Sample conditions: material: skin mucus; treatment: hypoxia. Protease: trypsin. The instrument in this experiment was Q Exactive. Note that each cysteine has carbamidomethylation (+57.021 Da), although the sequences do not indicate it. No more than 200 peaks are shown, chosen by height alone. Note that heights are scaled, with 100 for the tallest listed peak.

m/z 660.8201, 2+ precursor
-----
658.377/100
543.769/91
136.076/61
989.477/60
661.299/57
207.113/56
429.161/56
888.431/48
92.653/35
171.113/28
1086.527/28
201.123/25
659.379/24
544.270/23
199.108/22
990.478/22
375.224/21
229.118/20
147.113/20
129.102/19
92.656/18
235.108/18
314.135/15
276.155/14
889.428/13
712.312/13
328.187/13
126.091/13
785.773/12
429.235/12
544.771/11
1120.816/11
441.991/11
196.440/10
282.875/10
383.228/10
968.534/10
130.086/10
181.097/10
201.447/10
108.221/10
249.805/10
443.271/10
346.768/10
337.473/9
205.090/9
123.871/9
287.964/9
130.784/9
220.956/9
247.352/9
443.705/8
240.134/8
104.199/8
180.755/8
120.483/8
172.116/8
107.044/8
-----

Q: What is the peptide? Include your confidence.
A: YAPTDDPSVVEK
Probability correct: 0.99

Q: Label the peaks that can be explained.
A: 147.113: y1, 276.155: y2, 375.224: y3, 658.377: y6, 888.431: y8, 989.477: y9, 1086.527: y10, 543.769: y10 2+, 235.108: b2, 129.102: y1-H2O, 130.086: y1-NH3, 207.113: a2, 171.113: internal PT-CO, 181.097: internal PT-H2O, 199.108: internal PT, 201.123: internal VE-CO, 229.118: internal VE, 314.135: internal PTD, 328.187: internal VVE, 383.228: internal PSVV, 429.161: internal PTDD, 136.076: imm. Y, 172.116: internal PT-CO isotope, 544.270: y10 2+ isotope, 544.771: y10 2+ 2nd isotope, 659.379: y6 isotope, 889.428: y8 isotope, 990.478: y9 isotope

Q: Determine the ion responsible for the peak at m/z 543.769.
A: At m/z 543.769 the ion is y10 2+, which denotes the last 10 residues (PTDDPSVVEK), charge 2+.

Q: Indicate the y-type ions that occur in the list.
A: y1, y2, y3, y6, y8, y9 and y10.